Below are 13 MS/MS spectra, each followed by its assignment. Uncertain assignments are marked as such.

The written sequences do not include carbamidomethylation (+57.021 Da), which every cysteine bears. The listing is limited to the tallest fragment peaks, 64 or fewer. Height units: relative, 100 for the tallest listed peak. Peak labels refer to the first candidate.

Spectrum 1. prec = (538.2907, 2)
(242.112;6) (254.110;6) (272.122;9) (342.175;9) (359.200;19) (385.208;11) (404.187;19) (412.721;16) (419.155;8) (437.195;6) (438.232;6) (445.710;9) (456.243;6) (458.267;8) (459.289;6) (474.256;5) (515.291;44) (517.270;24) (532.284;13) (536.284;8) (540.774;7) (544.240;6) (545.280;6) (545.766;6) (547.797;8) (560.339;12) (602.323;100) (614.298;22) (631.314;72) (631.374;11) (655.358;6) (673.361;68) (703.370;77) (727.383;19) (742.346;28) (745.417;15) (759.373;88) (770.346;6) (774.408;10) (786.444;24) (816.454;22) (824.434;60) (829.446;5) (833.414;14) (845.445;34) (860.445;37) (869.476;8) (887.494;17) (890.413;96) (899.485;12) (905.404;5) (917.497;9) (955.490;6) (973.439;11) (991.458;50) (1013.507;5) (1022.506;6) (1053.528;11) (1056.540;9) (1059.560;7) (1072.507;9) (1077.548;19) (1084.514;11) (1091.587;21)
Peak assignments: y6+ (602.32), y7+ (673.36), y5+ (515.29), y8+ (786.44), y3+ (359.20), y9+ (887.49), b4-H2O+ (385.21), y3-NH3+ (342.18), b3-H2O+ (272.12), y9-H2O+ (869.48), y4+ (458.27), b5-H2O+ (456.24), y7-H2O+ (655.36), b5+ (474.26)
What it could be:
1. TSTLASGVPSR [90%]
Chemical formula: C44H78N14O17

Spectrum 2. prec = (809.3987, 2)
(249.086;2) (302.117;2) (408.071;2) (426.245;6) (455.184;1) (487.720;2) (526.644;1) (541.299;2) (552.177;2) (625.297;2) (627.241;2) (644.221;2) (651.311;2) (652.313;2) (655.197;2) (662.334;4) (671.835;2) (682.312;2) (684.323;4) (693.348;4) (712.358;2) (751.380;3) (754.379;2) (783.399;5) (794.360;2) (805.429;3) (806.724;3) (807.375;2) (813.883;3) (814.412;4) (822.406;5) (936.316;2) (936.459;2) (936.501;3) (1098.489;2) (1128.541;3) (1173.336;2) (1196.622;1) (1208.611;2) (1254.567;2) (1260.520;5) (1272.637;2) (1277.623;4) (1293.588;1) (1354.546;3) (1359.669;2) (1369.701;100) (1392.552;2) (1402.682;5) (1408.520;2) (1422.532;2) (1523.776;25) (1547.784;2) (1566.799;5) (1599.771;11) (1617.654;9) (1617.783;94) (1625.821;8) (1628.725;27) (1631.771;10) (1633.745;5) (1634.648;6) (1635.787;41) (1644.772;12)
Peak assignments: nothing assigned
What it could be: unknown

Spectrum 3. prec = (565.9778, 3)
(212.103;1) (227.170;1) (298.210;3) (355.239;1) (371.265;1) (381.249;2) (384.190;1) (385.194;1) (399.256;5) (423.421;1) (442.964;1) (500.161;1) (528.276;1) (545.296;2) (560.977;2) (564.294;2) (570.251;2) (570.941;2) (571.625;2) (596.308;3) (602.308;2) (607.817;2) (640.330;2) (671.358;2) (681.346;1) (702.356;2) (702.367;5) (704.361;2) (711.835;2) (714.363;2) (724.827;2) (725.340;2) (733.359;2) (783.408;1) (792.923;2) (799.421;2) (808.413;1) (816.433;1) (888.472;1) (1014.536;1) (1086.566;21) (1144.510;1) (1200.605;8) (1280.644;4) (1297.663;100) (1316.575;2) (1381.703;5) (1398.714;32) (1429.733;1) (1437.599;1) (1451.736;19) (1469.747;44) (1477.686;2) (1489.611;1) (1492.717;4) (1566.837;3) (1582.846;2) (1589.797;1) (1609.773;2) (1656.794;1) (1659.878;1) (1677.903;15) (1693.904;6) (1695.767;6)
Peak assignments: y13+ (1297.66), y15+ (1469.75), y14+ (1398.71), y11+ (1086.57), y15-H2O+ (1451.74), y12+ (1200.61), y7+ (702.37), b4+ (399.26), y14-NH3+ (1381.70), y13-NH3+ (1280.64), b3+ (298.21), b4-H2O+ (381.25), y13-H2O++ (640.33), y16+ (1582.85), internal PN (212.10), y9+ (888.47), a4+ (371.27), y16-NH3++ (783.41), internal ATPN (384.19)
What it could be:
1. LIATPNPTSVHPALGAH [99%]
Chemical formula: C76H122N22O22
Peptide ends: one end was not made by the enzyme

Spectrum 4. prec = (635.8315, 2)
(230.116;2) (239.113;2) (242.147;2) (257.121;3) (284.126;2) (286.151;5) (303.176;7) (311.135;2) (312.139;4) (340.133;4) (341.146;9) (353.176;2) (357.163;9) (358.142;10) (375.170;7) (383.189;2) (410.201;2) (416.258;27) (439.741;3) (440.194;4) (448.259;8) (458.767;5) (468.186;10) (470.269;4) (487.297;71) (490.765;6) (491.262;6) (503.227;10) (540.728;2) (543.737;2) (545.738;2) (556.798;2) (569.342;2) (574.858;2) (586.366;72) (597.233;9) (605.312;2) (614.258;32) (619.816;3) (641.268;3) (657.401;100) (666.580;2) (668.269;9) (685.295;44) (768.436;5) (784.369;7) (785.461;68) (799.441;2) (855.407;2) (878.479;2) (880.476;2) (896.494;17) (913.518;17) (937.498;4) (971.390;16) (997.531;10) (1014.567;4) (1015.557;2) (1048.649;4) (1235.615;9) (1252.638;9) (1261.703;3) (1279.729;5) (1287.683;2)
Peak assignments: nothing assigned
What it could be: no peptide assigned

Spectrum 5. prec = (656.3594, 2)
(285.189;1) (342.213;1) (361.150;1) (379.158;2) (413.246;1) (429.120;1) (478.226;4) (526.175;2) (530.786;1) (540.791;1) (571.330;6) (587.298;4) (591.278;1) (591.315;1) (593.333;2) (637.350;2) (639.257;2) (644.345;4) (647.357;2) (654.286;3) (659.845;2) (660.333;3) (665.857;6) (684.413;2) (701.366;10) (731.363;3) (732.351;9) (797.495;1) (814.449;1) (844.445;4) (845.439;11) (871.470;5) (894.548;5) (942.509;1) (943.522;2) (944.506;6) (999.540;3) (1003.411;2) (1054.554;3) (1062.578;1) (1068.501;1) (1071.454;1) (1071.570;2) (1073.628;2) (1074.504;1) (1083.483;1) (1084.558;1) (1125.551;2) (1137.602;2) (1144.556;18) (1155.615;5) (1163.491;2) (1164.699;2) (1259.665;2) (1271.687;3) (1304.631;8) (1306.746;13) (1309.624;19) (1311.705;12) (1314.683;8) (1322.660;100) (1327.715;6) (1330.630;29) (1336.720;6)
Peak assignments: parent+ (1311.71), y7+ (701.37), y13+ (1155.62), y9+ (871.47), y6+ (644.35), b8-H2O+ (593.33), parent-H2O++ (647.36), b14+ (1137.60), y8+ (814.45), y10+ (942.51)
What it could be:
1. GVGVGAGLGGGLNQR [90%]
Chemical formula: C54H94N20O18
Peptide ends: one end was not made by the enzyme

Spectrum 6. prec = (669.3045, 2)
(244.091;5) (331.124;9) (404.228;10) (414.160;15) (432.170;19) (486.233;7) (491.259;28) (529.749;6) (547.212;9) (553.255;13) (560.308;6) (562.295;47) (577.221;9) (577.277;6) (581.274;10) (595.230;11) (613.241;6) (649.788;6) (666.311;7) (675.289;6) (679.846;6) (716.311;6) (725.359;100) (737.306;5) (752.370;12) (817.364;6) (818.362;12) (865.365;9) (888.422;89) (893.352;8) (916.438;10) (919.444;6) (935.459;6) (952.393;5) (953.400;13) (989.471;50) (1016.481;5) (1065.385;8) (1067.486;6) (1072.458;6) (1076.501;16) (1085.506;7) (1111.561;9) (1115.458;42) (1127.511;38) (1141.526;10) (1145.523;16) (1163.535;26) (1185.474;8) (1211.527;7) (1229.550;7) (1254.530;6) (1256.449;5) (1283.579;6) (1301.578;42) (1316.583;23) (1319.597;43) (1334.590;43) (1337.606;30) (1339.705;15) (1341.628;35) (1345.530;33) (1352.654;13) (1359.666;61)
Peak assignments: y6+ (725.36), y7+ (888.42), y8+ (989.47), y5+ (562.30), y4+ (491.26), y10+ (1163.54), b5-H2O+ (432.17), y9+ (1076.50), y10-H2O+ (1145.52), b6-H2O+ (595.23), y3+ (404.23), b4-H2O+ (331.12), y8-H2O++ (486.23), y9-H2O++ (529.75), b6+ (613.24), b3-H2O+ (244.09)
What it could be:
1. SSSSTYYASWAK [75%]

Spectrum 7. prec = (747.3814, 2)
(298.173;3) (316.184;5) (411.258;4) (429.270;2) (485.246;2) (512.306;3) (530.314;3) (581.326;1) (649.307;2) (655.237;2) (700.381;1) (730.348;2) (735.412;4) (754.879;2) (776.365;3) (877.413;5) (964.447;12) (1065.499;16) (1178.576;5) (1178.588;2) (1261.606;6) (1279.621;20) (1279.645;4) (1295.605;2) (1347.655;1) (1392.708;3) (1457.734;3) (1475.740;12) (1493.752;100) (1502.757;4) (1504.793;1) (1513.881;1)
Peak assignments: parent+ (1493.75), y11+ (1279.62), y9+ (1065.50), y8+ (964.45), y11-H2O+ (1261.61), y7+ (877.41), y10+ (1178.58), b3+ (316.18), b4-H2O+ (411.26), y6+ (776.37), b5+ (530.31), b3-H2O+ (298.17), y12+ (1392.71), b5-H2O+ (512.31), y4+ (485.25), b4+ (429.27), b12+ (1347.66), b7-H2O+ (700.38)
What it could be:
1. TLTLTSTQYNSHK [99%]
Chemical formula: C64H104N18O23
Peptide ends: one end was not made by the enzyme

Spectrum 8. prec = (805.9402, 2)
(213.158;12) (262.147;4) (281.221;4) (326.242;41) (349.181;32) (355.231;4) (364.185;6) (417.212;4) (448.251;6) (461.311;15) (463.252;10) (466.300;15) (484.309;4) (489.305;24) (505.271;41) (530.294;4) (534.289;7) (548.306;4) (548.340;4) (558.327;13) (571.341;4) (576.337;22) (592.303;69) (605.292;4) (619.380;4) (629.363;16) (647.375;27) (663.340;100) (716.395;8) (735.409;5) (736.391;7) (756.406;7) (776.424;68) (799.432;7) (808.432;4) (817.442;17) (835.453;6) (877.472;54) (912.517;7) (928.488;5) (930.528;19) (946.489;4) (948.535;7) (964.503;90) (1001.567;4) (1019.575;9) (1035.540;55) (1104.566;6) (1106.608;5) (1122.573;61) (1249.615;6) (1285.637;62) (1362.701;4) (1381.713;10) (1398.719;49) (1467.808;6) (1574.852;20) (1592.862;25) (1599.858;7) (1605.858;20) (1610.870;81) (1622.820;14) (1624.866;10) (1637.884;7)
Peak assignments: y7+ (663.34), y10+ (964.50), parent+ (1610.87), y6+ (592.30), y8+ (776.42), y13+ (1285.64), y12+ (1122.57), y11+ (1035.54), y9+ (877.47), b3+ (326.24), y5+ (505.27), y3+ (349.18), b6+ (647.38), b4+ (489.31), b5+ (576.34), b9-H2O+ (930.53), b8-H2O+ (817.44), b6-H2O+ (629.36), a4+ (461.31), b5-H2O+ (558.33), internal LV (213.16), internal LVYS (463.25), b10+ (1019.58), b7-H2O+ (716.40), b9+ (948.54), y4+ (448.25), b8+ (835.45), y12-H2O+ (1104.57), b11+ (1106.61), b10-H2O+ (1001.57), y10-H2O+ (946.49), a5+ (548.34), a6+ (619.38), y2+ (262.15)
What it could be:
1. LLVYSASTLASGVSSR [55%]
2. LVLYSASTLASGVSSR [20%]

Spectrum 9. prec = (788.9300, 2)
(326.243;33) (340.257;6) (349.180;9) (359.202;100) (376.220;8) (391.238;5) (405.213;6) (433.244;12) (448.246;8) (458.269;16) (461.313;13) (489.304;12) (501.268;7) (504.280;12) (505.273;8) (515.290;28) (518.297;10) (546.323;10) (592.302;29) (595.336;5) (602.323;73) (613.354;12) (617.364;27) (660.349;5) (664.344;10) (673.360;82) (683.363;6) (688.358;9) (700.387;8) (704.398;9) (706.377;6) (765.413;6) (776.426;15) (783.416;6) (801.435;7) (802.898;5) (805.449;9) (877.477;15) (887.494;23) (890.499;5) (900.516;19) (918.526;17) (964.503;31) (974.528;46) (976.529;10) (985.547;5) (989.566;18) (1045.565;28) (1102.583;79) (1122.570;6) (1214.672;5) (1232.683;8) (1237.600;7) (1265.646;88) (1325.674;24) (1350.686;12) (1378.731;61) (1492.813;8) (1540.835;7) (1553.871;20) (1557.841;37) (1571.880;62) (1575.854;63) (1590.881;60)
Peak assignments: y10+ (964.50), y6+ (592.30), y9+ (877.48), y8+ (776.43), y14+ (1350.69), b6+ (613.35), y3+ (349.18), y5+ (505.27), b7+ (700.39), y4+ (448.25), b8+ (801.44), y13+ (1237.60), b8-H2O+ (783.42), b3+ (340.26), y12+ (1122.57), b6-H2O+ (595.34), b10+ (985.55)
What it could be:
1. LLIDSASTLASGVSSR [40%]

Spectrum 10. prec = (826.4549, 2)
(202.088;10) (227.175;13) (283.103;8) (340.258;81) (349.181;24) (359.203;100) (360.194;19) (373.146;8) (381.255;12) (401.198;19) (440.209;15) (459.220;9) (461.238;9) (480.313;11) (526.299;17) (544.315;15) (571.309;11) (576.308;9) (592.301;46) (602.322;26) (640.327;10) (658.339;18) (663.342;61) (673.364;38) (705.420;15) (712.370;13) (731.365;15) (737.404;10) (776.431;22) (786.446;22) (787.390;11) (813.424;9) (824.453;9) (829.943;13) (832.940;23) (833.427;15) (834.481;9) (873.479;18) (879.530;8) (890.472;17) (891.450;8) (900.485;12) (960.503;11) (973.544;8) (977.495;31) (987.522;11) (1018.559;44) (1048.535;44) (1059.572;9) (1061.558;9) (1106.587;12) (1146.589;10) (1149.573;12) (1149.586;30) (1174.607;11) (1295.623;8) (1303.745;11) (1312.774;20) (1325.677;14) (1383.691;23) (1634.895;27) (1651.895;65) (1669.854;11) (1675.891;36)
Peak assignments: b3+ (340.26), parent+ (1651.90), y7+ (663.34), y6+ (592.30), y12+ (1149.59), y3+ (349.18), y8+ (776.43), b2+ (227.18), b13+ (1303.75), y13-NH3+ (1295.62)
What it could be:
1. LLIYNASTLASGVSSR [40%]

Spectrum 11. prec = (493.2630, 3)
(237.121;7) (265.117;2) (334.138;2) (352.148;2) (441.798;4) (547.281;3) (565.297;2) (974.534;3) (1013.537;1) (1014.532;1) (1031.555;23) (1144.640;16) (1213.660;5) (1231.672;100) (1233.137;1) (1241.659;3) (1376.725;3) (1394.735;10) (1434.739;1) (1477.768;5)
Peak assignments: y10+ (1031.56), y11+ (1144.64), a2+ (237.12), y12+ (1213.66), parent+ (1477.77), y13+ (1376.73), y9+ (974.53), y5+ (547.28), b2+ (265.12), b3+ (334.14), y10-NH3+ (1014.53), y10-H2O+ (1013.54)
What it could be:
1. TYS[Dehydrated]LGSALRPSTSR [30%]

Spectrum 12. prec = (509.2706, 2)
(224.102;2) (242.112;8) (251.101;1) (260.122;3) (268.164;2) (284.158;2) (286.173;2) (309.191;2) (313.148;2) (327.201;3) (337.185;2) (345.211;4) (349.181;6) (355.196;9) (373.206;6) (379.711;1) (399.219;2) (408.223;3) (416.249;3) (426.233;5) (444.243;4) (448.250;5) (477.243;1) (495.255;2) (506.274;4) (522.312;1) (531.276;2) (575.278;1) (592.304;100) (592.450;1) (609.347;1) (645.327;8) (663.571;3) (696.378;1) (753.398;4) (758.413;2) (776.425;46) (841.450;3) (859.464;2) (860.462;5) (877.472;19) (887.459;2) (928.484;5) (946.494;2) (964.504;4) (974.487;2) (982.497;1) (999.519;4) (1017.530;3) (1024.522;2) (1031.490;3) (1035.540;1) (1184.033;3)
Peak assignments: y6+ (592.30), y8+ (776.43), y9+ (877.47), b4+ (355.20), b3+ (242.11), y7-H2O+ (645.33), internal TLAS (373.21), y3+ (349.18), y4+ (448.25), y10-H2O+ (928.48), b5+ (426.23), b5-H2O+ (408.22), parent+ (1017.53), a4+ (327.20), y8-H2O+ (758.41), y10+ (946.49), b4-H2O+ (337.19), b6-H2O+ (495.26), internal TLA-H2O (268.16), b3-H2O+ (224.10), internal S[Dehydrated]TL (284.16), internal TLA (286.17), y9-H2O+ (859.46), y8-H2O++ (379.71), y6-NH3+ (575.28)
What it could be:
1. AS[Dehydrated]TLASGVSSR [75%]
2. AST[Dehydrated]LASGVSSR [15%]

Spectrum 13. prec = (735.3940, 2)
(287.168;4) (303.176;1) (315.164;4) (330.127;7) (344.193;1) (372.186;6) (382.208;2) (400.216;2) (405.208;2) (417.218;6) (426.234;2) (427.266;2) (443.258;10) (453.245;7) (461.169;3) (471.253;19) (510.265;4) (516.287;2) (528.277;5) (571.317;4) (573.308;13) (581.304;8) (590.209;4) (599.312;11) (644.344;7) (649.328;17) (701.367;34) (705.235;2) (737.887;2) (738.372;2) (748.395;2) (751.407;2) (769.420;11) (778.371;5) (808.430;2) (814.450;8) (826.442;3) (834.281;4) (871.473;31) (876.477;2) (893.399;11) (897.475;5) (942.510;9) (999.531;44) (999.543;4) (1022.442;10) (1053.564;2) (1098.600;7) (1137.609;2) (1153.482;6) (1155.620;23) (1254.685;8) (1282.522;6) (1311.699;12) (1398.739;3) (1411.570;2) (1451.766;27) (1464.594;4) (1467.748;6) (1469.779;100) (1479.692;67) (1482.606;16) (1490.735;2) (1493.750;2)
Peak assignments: parent+ (1469.78), y11+ (999.53), y7+ (701.37), y9+ (871.47), y13+ (1155.62), b6+ (471.25), y15+ (1311.70), b10+ (769.42), b8+ (599.31), a6+ (443.26), y10+ (942.51), b8-H2O+ (581.30), y8+ (814.45), y14+ (1254.69), b6-H2O+ (453.25), y12+ (1098.60), y6+ (644.34), b5+ (372.19), y3+ (417.22), b7+ (528.28), b4+ (315.16), a8+ (571.32), a4+ (287.17), b7-H2O+ (510.27), b11+ (826.44), y16+ (1398.74), b10-H2O+ (751.41), b14+ (1053.56), b11-H2O+ (808.43), y2+ (303.18), a5+ (344.19)
What it could be:
1. ASGVGVGAGLGGGLNQR [99%]
Chemical formula: C60H104N22O21
Peptide ends: one end was not made by the enzyme

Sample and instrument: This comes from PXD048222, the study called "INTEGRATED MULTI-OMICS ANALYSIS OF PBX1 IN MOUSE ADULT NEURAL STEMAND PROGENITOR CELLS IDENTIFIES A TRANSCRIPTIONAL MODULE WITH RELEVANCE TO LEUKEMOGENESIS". The sample derives from Mus musculus. The digestion used trypsin. Acquisition instrument: timsTOF Pro 2. These are deconvoluted peaks, so an ion of higher charge, the precursor included, can appear at its 1+ m/z.